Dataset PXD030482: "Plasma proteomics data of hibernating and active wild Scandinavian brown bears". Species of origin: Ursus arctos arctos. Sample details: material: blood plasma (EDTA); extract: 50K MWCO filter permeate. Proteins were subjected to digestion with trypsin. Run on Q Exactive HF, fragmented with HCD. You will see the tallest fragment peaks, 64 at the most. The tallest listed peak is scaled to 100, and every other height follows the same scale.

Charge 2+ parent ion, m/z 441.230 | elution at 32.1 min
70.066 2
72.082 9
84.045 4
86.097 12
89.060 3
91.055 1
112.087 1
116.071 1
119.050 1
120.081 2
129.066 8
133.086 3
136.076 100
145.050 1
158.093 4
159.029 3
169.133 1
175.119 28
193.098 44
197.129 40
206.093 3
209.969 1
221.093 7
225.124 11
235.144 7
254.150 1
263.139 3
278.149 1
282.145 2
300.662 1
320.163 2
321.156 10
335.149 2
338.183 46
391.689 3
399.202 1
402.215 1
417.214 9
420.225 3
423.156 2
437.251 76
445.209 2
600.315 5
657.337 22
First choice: (-17.03)-QIGYVYR [99%]
Elemental formula: C42H60N10O11; Theoretical neutral mass: 880.4443 Da; Explained intensity: 92%
Fragment matches:
  136.08 immonium Y
  437.25 y3
  338.18 y2
  193.10 int GY-CO
  197.13 a2
  175.12 y1
  657.34 y5
  86.10 immonium L/I
  225.12 b2
  321.16 y2-NH3
  417.21 a4
  72.08 immonium V
  221.09 int GY
  235.14 int YV-CO
  600.32 y4
  84.05 a1
  158.09 y1-NH3
  263.14 int YV
  420.23 y3-NH3
  320.16 int GYV
  282.15 b3
  445.21 b4
  254.15 a3
  300.66 y4^2
  112.09 immonium R-NH3